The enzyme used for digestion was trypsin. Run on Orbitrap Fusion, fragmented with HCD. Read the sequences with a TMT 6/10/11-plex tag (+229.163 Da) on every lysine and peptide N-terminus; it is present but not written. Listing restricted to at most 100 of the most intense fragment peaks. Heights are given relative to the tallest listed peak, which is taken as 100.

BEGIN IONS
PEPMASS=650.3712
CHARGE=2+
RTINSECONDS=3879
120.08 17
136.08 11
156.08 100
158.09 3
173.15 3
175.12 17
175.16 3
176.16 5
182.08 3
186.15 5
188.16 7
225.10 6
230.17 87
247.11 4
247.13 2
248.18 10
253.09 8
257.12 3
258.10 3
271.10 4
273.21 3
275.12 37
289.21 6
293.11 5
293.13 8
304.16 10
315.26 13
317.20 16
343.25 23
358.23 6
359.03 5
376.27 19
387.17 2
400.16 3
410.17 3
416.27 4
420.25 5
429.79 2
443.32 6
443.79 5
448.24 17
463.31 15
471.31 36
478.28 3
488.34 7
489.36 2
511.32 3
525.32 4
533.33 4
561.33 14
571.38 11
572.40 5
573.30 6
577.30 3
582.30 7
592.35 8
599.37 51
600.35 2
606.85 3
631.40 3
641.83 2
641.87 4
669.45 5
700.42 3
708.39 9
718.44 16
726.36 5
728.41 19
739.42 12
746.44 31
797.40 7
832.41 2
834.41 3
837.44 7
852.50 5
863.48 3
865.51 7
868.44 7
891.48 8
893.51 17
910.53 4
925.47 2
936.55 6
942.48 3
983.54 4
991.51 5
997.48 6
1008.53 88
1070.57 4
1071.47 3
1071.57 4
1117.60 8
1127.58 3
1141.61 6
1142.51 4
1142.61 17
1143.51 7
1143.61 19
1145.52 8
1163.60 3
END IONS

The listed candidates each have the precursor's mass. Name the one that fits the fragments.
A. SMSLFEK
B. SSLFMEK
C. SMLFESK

C. Matching b and y ions: 5 for A, 3 for B and 11 for C.

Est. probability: 99%
Fragment matches:
376.27 → y(1)+
463.31 → y(2)+
592.35 → y(3)+
739.42 → y(4)+
852.50 → y(5)+
983.54 → y(6)+
317.20 → b(1)+
448.24 → b(2)+
561.33 → b(3)+
708.39 → b(4)+
837.44 → b(5)+
289.21 → a(1)+
420.25 → a(2)+
533.33 → a(3)+
120.08 → imm. F
230.17 → tag ion